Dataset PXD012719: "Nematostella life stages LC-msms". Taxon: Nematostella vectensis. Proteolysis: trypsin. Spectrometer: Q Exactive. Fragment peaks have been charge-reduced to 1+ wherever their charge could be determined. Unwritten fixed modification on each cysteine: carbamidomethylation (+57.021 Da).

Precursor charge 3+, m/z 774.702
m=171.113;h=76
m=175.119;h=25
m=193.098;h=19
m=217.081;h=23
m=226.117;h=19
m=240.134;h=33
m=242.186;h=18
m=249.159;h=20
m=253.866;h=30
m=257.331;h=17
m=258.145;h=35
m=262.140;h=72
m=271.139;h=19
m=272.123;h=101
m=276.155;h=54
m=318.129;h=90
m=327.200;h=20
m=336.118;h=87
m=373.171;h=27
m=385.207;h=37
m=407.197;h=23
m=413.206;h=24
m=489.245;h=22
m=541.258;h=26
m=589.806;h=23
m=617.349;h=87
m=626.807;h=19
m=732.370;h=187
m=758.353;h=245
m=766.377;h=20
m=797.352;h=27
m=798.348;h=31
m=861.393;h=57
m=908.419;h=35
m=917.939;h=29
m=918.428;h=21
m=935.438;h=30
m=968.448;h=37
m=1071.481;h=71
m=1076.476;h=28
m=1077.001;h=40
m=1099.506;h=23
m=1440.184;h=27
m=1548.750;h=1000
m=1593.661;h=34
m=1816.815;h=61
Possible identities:
  GLSETLKPCHQYCLEVMEK [99%]
Modifications: only the fixed ones | Calculated monoisotopic mass: 2321.0854 Da | Share of listed intensity explained: 23% | Bonds covered: 11 of 18 | Protein's organism: Nematostella vectensis
Fragment annotation:
318.13  internal-SET
171.11  b2
1071.48  y8
1816.82  b15
861.39  y13++
276.16  y2
968.45  y15++
908.42  y7
258.15  b3
1593.66  y12
240.13  b3-H2O
917.94  y14++
1076.48  y17++
797.35  y12++
407.20  y3
489.25  y4-NH3